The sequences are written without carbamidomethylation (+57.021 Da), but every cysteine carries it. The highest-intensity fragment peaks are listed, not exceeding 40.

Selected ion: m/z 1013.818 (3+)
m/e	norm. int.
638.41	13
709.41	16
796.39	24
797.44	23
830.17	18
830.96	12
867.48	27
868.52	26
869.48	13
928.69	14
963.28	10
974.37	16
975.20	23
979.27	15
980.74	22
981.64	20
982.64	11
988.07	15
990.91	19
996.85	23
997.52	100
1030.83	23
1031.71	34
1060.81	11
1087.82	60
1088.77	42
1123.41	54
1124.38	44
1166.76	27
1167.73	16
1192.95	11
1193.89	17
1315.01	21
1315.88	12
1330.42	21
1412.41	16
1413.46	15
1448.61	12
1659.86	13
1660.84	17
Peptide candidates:
  [-17.0265]-QLPEEEAAAMAGQHLVACGLLASADSAFAK	90%
Modifications: cyclisation to pyroglutamate on the N-terminus; Calculated monoisotopic mass: 3038.4478 Da; Explained intensity: 17%; Cleavages seen: 6 of 29; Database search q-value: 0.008; Protein match: glutamate--tRNA ligase (CHLRE_07g313700v5, A0A2K3DII9); Position in protein: 383-412; Organism: Chlamydomonas reinhardtii; Measured neutral mass: 3038.432 Da
Fragment assignments: y9 at 867.48, y8 at 796.39, b20^2 at 1030.83, y10 at 980.74, b16^2 at 830.17, b19^2 at 974.37, y7 or b6 at 709.41, y6 at 638.41

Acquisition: The sample was taken from Chlamydomonas reinhardtii. Recorded for this sample: run type: fraction series; strain: UTEX 2337 (cell wall-less); material: whole cells; extract: nuclear extract (CelLytic PN kit); method: size exclusion fractionation (BioSep-SEC-s4000), Orbitrap Fusion; fraction: 34. The proteins were cleaved with trypsin. Fragments were measured at unit resolution, so match them within 0.5 m/z.